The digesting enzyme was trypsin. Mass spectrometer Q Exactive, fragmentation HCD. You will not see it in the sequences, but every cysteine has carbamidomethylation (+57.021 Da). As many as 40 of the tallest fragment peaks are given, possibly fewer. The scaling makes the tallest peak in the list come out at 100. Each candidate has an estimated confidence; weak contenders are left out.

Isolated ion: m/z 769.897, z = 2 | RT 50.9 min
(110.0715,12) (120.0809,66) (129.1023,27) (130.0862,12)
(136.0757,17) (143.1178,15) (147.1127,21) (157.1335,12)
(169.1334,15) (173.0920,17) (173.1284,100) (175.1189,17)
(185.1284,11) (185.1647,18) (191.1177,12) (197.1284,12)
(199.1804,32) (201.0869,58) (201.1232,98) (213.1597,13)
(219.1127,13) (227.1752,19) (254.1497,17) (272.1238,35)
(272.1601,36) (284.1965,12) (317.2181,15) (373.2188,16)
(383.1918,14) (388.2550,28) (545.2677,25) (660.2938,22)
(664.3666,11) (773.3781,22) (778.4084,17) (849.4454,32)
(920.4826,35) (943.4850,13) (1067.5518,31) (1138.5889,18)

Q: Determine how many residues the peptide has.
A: 15 residues in total.

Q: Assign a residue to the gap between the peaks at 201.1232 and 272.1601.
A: The spacing comes out at 71.0369. That corresponds to alanine (A), residue mass 71.0371.

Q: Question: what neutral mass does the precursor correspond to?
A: 1537.779 Da, obtained as 2 × (m/z − 1.00728).

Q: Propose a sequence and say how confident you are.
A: SLAEAFAANFEAGLK, probability 0.99

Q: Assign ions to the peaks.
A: a2 173.1284, b2 201.1232, imm. F 120.0809, int(AE) 201.0869, b3 272.1601, y9 920.4826, int(AEA) 272.1238, y8 849.4454, y10 1067.5518, y4 388.2550, y1-H2O 129.1023, y1 147.1127, y11 1138.5889, y7 778.4084, b3-H2O 254.1497, int(AE-CO) 173.0920, y3 317.2181, b4-H2O 383.1918, int(AF) 219.1127, int(AF-CO) 191.1177, int(LA-CO) 157.1335, y1-NH3 130.0862, int(LA) 185.1284, y6 664.3666

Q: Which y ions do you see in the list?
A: y1, y3, y4, y6, y7, y8, y9, y10 and y11.

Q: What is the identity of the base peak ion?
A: That peak, m/z 173.1284, is a2: the first 2 residues (SL), charge 1+, minus CO.